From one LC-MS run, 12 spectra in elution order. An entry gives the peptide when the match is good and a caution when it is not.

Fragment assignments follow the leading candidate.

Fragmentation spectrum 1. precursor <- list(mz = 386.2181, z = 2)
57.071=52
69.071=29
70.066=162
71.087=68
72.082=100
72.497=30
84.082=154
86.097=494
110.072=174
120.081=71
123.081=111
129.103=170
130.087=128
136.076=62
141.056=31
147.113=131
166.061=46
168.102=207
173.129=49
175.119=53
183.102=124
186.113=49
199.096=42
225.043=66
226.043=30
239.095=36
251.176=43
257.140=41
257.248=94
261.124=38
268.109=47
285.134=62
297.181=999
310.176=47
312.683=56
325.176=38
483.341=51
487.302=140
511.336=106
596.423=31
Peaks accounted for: y_1 +R at 175.119 | y_5 at 487.302 | y_6^2 +H at 312.683 | b_2 +FH at 285.134 | a_2 at 257.140 | immonium V at 72.082 | immonium H at 110.072 | immonium F at 120.081
Call: FHGVVGR
Confidence in the match: 0.35
Other possibilities: other (confidence 0.65)

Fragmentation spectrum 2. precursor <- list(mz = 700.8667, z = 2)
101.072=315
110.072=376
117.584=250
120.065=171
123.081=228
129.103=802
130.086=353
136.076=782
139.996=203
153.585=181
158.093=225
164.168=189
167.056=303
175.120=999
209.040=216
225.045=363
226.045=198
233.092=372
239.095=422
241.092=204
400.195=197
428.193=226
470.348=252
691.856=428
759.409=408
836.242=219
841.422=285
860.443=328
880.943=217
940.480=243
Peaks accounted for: y_1 +R at 175.120 | y_7 at 759.409 | y_8 +T at 860.443 | b_3 +(fo)-NRE at 428.193 | b_7 at 841.422 | b_8 +V at 940.480 | y_1-17 at 158.093 | a_3 at 400.195 | parent-18^2 at 691.856 | immonium Q at 101.072
Call: (fo)-NRELTAQVQSAR
Confidence in the match: 0.45
Other possibilities: NRELT(fo)AQVQSAR (confidence 0.15); other (confidence 0.40)
Same sequence; the site is what is uncertain.

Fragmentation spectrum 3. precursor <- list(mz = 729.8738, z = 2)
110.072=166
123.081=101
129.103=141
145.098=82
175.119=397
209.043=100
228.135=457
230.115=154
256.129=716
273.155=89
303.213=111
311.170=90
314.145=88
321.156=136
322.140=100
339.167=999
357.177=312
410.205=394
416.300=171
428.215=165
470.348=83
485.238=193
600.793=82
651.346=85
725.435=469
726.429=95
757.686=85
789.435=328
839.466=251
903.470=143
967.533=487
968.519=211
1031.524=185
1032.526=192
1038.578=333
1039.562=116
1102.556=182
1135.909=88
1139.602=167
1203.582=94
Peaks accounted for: y_1 +R at 175.119 | y_2 +K at 303.213 | y_3 +I at 416.300 | y_6 +PM(ox)E at 789.435 | y_7 +N at 903.470 | y_9 +GA at 1031.524 | y_10 +A at 1102.556 | b_2 +(fo)-NI at 256.129 | b_3 +T at 357.177 | b_4 +A at 428.215 | b_5 +G at 485.238 | y_6-64 at 725.435 | y_9-64 at 967.533 | b_3-18 at 339.167 | b_4-18 at 410.205 | a_2 at 228.135 | TAG internal at 230.115 | AGAN internal at 314.145 | y_9 iso1 at 1032.526
Call: (fo)-NITAGANPM(ox)EIKR
Confidence in the match: 0.90
Elemental formula: C60H103N19O21S
Cleavages seen: 9 of 12

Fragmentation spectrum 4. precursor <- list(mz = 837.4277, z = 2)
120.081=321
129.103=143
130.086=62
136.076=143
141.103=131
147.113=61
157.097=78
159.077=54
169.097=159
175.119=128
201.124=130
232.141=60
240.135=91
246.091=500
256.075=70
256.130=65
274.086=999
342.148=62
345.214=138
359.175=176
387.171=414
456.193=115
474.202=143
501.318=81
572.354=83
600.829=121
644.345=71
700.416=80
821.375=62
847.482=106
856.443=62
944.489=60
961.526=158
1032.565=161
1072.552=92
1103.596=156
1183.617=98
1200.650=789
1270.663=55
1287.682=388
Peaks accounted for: y_1 +K at 147.113 | y_3 +PT at 345.214 | y_4 +R at 501.318 | y_5 +A at 572.354 | y_6 +Q at 700.416 | y_7 +F at 847.482 | y_8 +N at 961.526 | y_9 +A at 1032.565 | y_10 +A at 1103.596 | y_11 +P at 1200.650 | y_11^2 at 600.829 | y_12 +S at 1287.682 | y_12^2 at 644.345 | b_2 +(fo)-NM at 274.086 | b_3 +L at 387.171 | b_4 +S at 474.202 | y_1-18 at 129.103 | y_1-17 at 130.086 | y_8-17 at 944.489 | y_11-17 at 1183.617 | y_12-17 at 1270.663 | b_2-18 at 256.075 | b_4-18 at 456.193 | a_2 at 246.091 | a_3 at 359.175 | PA-28 internal at 141.103 | PA internal at 169.097 | LS internal at 201.124 | PAA internal at 240.135 | SPA internal at 256.130 | immonium F at 120.081
Call: (fo)-NMLSPAANFQARPTK
Confidence in the match: 0.90
Elemental formula: C72H116N22O22S
Cleavages seen: 12 of 14

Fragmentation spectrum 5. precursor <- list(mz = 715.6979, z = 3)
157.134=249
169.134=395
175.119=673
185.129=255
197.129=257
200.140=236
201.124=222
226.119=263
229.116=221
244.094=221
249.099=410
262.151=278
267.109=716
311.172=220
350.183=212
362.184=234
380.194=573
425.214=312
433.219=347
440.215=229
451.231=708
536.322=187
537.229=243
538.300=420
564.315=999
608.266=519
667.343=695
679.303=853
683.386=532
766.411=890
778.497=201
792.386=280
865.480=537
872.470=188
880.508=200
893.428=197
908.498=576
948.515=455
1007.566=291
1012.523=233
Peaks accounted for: y_1 +R at 175.119 | y_4 +C(cam)MA at 537.229 | y_5 +A at 608.266 | y_6 +A at 679.303 | y_7 +L at 792.386 | y_8 +T at 893.428 | b_6 at 683.386 | b_9 +PGA at 908.498 | b_10 +V at 1007.566 | a_2 at 200.140 | a_9 at 880.508 | APG internal at 226.119
Call: NIDRIAPGAVEDTLAAC(cam)MAR as its M+1 isotope
Confidence in the match: 0.90
Elemental formula: C88H150N28O30S2
Cleavages seen: 9 of 19

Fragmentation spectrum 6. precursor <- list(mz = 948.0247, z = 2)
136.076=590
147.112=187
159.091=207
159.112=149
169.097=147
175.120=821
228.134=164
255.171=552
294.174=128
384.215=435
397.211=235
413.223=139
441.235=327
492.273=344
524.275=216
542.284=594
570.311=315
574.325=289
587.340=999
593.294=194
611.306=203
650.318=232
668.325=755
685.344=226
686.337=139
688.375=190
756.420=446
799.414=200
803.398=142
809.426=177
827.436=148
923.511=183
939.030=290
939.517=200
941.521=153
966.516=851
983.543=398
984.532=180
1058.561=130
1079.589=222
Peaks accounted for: y_1 +R at 175.120 | y_5 at 587.340 | y_9 at 983.543 | y_9^2 at 492.273 | y_15^2 at 756.420 | b_2 +(fo)-LL at 255.171 | b_3 +E at 384.215 | b_4 +G at 441.235 | b_5 +T at 542.284 | b_7 +SG at 686.337 | b_8 +I at 799.414 | y_5-17 at 570.311 | y_6-17 at 685.344 | y_9-17 at 966.516 | y_10-17 at 1079.589 | b_5-18 at 524.275 | b_6-18 at 611.306 | b_7-18 at 668.325 | parent-17^2 at 939.517 | PA internal at 169.097 | PAID internal at 397.211
Call: (fo)-LLEGTSGIIPAIDQAGRR
Confidence in the match: 0.90
Elemental formula: C81H139N25O27
Cleavages seen: 9 of 17

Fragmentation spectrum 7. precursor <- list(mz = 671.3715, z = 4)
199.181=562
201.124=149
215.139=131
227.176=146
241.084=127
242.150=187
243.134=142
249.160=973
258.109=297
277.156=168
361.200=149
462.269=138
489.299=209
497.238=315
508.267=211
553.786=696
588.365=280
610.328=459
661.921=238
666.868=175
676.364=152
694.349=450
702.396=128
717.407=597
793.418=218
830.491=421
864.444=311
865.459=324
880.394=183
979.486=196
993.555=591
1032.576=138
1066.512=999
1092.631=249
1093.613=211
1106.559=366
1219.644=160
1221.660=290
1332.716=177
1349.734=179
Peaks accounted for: y_3 +WRK at 489.299 | y_4 +V at 588.365 | y_5 +E at 717.407 | y_6 +L at 830.491 | y_7 +Y at 993.555 | y_8 +V at 1092.631 | y_9 +E at 1221.660 | y_10 +Q at 1349.734 | b_2 +IL at 227.176 | b_10 at 1106.559 | b_10^2 at 553.786 | b_11 +L at 1219.644 | b_11^2 at 610.328 | b_12 +L at 1332.716 | b_12^2 at 666.868 | a_2 at 199.181 | EL-28 internal at 215.139 | LQ internal at 242.150 | EL internal at 243.134 | YL-28 internal at 249.160 | QE internal at 258.109 | YL internal at 277.156
Call: ILGHREEAAELLQEVYLEVWRK as its M+1 isotope
Confidence in the match: 0.99
Elemental formula: C122H193N33O35
Cleavages seen: 11 of 21

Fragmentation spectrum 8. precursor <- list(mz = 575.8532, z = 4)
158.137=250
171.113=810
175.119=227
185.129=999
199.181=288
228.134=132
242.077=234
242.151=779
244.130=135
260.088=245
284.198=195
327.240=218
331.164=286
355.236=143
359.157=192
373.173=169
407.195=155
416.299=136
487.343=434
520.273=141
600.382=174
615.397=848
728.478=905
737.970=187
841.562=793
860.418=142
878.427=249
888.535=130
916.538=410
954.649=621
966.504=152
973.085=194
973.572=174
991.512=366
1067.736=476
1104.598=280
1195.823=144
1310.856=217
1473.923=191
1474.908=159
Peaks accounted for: y_3 +LRK at 416.299 | y_4 +A at 487.343 | y_5 +Q at 615.397 | y_6 +L at 728.478 | y_7 +I at 841.562 | y_8 +L at 954.649 | y_9 +L at 1067.736 | y_10 +K at 1195.823 | y_11 +D at 1310.856 | y_12 +Y at 1473.923 | y_16^2 at 916.538 | y_17^2 +L at 973.085 | b_2 +AI at 185.129 | b_3 +G at 242.151 | b_4 +I at 355.236 | a_4 at 327.240 | IG internal at 171.113 | GSD-18 internal at 242.077 | DK internal at 244.130 | GSD internal at 260.088 | IGI internal at 284.198 | GSDV internal at 359.157 | LGSD internal at 373.173 | YDK internal at 407.195
Call: AIGILGSDVYDKLLILQALRK as its M+1 isotope
Confidence in the match: 0.99
Elemental formula: C106H183N27O29
Cleavages seen: 14 of 20

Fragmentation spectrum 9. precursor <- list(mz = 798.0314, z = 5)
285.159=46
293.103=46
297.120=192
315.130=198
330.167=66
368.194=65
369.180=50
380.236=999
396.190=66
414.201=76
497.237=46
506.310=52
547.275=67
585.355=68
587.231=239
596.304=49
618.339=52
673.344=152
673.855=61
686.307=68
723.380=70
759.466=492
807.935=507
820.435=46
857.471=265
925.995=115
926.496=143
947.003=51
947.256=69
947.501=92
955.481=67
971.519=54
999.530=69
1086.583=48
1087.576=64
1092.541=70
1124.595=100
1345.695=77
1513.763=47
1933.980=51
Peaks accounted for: y_6 at 759.466 | y_6^2 at 380.236 | y_12 at 1345.695 | y_12^2 at 673.344 | y_15^2 +GIV at 807.935 | y_16^2 +V at 857.471 | y_17^2 +H at 925.995 | y_18^2 +F at 999.530 | y_30^3 at 1086.583 | b_3 +TVE at 330.167 | b_4-18 at 369.180 | b_5-18 at 497.237 | b_6-18 at 596.304 | EGQ-18 internal at 297.120 | EGQ internal at 315.130 | VEGQ internal at 414.201 | PFALR internal at 585.355 | PTGSED internal at 587.231 | y_17^2 iso1 at 926.496
Call: TVEGQVLSLADRLDSLAAFFHVGIVPTGSEDPFALRR as its M+2 isotope
Confidence in the match: 0.60
Other possibilities: other (confidence 0.40)

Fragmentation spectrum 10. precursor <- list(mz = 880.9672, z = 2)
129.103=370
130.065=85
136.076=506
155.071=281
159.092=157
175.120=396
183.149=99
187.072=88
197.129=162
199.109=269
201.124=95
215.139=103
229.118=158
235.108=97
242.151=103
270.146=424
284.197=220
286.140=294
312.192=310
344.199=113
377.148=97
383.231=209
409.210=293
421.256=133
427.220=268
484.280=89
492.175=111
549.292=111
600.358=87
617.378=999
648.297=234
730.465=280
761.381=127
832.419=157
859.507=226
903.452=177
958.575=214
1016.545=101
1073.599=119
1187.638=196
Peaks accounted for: y_1 +R at 175.120 | y_3 +FV at 421.256 | y_5 +PV at 617.378 | y_6 +I at 730.465 | y_7 +E at 859.507 | y_8 +V at 958.575 | y_9 +D at 1073.599 | y_10 +N at 1187.638 | b_2 +(fo)-IG at 199.109 | b_3 +L at 312.192 | b_4 +D at 427.220 | y_5-17 at 600.358 | b_4-18 at 409.210 | a_3 at 284.197 | PV internal at 197.129 | LD-28 internal at 201.124 | LD internal at 229.118 | GLD internal at 286.140 | PVF internal at 344.199 | DFN internal at 377.148 | DFND internal at 492.175
Call: (fo)-IGLDFNDVEIPVFVR
Confidence in the match: 0.85
Other possibilities: other (confidence 0.15)
Elemental formula: C82H125N19O24
Cleavages seen: 11 of 14

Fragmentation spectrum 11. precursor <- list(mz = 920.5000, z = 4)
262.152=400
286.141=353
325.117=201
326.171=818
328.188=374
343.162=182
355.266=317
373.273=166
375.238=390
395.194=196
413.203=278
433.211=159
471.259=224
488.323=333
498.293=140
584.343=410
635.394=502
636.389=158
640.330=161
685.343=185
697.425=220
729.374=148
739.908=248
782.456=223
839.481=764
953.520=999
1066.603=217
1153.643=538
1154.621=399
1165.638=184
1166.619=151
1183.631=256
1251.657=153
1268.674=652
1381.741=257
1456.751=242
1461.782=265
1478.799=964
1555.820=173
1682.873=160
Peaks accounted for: y_2 +SR at 262.152 | y_3 +L at 375.238 | y_4 +I at 488.323 | y_5 +F at 635.394 | y_6 +F at 782.456 | y_7 +G at 839.481 | y_8 +N at 953.520 | y_9 +L at 1066.603 | y_10 +S at 1153.643 | y_11 +D at 1268.674 | y_12 +I at 1381.741 | y_13 +P at 1478.799 | y_13^2 at 739.908 | y_15 +GF at 1682.873 | b_4 at 471.259 | b_5 +I at 584.343 | b_6 +L at 697.425 | b_11 at 1183.631 | b_14 +MAA at 1456.751 | b_15 +V at 1555.820 | y_11-17 at 1251.657 | y_13-17 at 1461.782 | b_11-18 at 1165.638 | b_11-17 at 1166.619 | DLG internal at 286.141 | PID internal at 326.171 | LVD internal at 328.188 | DNL internal at 343.162 | PIDS internal at 413.203 | DLGF internal at 433.211 | PIDSLN internal at 640.330
Call: KDNLILNVDGTMAAVLVDLGFPIDSLNGFFILSR as its M+1 isotope
Confidence in the match: 0.99
Elemental formula: C168H269N41O49S
Cleavages seen: 19 of 33

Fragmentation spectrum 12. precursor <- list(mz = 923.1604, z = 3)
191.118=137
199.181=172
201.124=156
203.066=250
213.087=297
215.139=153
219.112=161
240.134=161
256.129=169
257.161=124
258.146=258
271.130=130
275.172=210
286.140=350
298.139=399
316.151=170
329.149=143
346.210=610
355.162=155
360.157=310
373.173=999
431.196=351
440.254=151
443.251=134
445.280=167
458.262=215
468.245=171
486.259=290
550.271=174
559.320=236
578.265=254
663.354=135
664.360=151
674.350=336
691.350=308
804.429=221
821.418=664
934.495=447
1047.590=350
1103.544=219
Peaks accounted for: y_2 +QK at 275.172 | y_3 +A at 346.210 | y_4 +V at 445.280 | y_5 +N at 559.320 | y_6 +D at 674.350 | y_7 +F at 821.418 | y_8 +I at 934.495 | y_9 +L at 1047.590 | b_2 +DS at 203.066 | b_3 +L at 316.151 | b_4 +G at 373.173 | b_5 +L at 486.259 | y_2-18 at 257.161 | y_2-17 at 258.146 | b_3-18 at 298.139 | b_4-18 at 355.162 | b_5-18 at 468.245 | a_5 at 458.262 | FA-28 internal at 191.118 | SL internal at 201.124 | PD internal at 213.087 | LT internal at 215.139 | FA internal at 219.112 | DNV internal at 329.149 | PDF internal at 360.157 | PDFA internal at 431.196 | LLTD internal at 443.251 | PDFAF internal at 578.265 | PDFAFL internal at 691.350
Call: DSLGLPDFAFLLTDTLLIFDNVAQK as its M+1 isotope
Confidence in the match: 0.99
Elemental formula: C129H200N28O39
Cleavages seen: 12 of 24

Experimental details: Organism(s): Nitrospira moscoviensis. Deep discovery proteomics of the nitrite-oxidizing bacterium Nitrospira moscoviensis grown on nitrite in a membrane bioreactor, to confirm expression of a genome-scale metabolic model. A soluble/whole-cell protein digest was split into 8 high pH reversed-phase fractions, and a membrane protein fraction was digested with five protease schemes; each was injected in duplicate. Recorded for this sample: strain: M-1; genome: NZ_CP011801.1; material: cells; medium: NOB mineral salts medium with nitrite; setting: membrane bioreactor, steady state; extract: membrane protein fraction (DDM solubilised). Protein digestion was performed with trypsin. These spectra were measured on Q Exactive.